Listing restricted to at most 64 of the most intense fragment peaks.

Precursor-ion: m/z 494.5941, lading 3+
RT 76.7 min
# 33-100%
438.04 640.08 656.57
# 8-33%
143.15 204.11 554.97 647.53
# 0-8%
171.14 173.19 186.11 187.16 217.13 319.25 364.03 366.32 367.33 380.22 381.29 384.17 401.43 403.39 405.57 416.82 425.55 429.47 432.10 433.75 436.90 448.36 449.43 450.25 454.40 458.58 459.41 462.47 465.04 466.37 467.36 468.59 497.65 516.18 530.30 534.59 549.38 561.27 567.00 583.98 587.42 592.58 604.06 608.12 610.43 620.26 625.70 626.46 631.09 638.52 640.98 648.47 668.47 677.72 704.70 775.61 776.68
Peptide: unknown

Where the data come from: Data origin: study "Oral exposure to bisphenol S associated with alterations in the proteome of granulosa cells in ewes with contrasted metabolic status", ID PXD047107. The origin of the sample is Ovis aries. The study examines how chronic oral bisphenol S exposure (0 or 50 µg/kg/day) affects the granulosa cell proteome of ewes on restricted or well-fed diets, in a 2x2 design with 4 pooled biological replicates per group. Granulosa cells lysed in SDS buffer; 50 µg protein run on SDS-PAGE, cut into 4 strips, in-gel reduced, alkylated, trypsin digested, C18 cleaned; nanoLC (C18, 90 min gradient) on LTQ Orbitrap Velos Pro, positive DDA top-20 CID. Sample conditions: strain: Ile-de-France; material: granulosa cells from preovulatory follicles; fraction: gel band 1. Proteins were subjected to digestion with trypsin. Measured on LTQ Orbitrap Velos. Low-resolution MS/MS; allow 0.5 m/z on fragment masses.